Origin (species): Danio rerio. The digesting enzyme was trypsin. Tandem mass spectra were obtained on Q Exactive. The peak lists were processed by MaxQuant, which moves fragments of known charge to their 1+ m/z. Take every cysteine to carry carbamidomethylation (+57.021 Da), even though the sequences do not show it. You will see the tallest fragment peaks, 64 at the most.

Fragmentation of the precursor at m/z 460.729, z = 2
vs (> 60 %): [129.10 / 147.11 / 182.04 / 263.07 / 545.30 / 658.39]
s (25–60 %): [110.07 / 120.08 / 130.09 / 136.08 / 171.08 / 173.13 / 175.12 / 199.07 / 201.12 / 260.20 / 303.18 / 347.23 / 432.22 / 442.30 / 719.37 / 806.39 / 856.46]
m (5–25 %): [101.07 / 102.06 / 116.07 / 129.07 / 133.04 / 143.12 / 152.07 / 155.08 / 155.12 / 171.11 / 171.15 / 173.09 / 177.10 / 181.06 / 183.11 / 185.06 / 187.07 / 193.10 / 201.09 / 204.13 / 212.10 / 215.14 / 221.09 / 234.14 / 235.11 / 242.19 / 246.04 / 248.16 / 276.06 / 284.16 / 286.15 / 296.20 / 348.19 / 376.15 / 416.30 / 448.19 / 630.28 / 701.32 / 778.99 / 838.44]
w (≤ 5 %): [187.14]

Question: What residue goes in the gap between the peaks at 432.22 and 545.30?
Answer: Peak-to-peak difference 113.08; matches leucine or isoleucine (L/I), residue mass 113.08.

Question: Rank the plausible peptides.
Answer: DM(ox)IIEQR
Assignment confidence: very high, 99%
Competing matches: none

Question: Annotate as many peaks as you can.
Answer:
  658.39 y5
  545.30 y4
  263.07 b2
  303.18 y2
  199.07 b2-CH4SO
  432.22 y3
  175.12 y1
  102.06 immonium E
  286.15 y2-NH3
  101.07 immonium Q
  376.15 b3

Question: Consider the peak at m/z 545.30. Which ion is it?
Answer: Peak m/z 545.30 -> y4: the last 4 residues (IEQR), charge 1+.

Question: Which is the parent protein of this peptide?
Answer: Vigilin (hdlbpa, A0A8M2BDG6), residues 514 to 520.

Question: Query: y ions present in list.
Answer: y1, y2, y3, y4 and y5.

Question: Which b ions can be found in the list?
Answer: b2 and b3.